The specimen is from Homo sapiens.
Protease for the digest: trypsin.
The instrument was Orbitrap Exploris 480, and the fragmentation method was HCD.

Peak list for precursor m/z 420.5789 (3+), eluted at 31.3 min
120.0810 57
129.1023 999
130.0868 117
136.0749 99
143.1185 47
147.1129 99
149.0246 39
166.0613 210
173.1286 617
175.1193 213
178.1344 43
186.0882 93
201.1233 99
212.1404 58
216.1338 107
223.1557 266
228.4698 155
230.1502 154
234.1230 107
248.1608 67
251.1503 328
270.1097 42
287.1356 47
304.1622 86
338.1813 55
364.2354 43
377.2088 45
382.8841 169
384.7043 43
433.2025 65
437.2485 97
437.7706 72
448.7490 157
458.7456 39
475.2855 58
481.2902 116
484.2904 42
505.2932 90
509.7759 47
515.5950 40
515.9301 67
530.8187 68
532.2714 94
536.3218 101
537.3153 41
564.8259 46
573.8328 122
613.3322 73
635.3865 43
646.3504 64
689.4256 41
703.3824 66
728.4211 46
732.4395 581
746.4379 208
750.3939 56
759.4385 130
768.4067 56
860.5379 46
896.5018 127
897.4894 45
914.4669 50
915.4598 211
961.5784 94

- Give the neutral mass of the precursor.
  1258.715 Da, which is the difference m/z − 1.00728 multiplied by 3.

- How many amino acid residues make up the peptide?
  10 amino acid residues.

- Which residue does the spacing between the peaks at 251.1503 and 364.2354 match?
  Delta = 113.0851; match: leucine or isoleucine (L/I) (residue mass 113.0841).

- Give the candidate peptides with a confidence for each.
  IHIHIDRIDK - secure, 99%

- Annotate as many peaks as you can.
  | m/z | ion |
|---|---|
| 129.1023 | y(1)-H2O |
| 130.0868 | y(1)-NH3 |
| 147.1129 | y(1) |
| 223.1557 | a(2) |
| 251.1503 | b(2) |
| 364.2354 | b(3) |
| 382.8841 | y(9)+++ |
| 448.7490 | y(7)++ |
| 505.2932 | y(8)++ |
| 564.8259 | y(9)-H2O++ |
| 573.8328 | y(9)++ |
| 646.3504 | y(5) |
| 759.4385 | y(6) |
| 896.5018 | y(7) |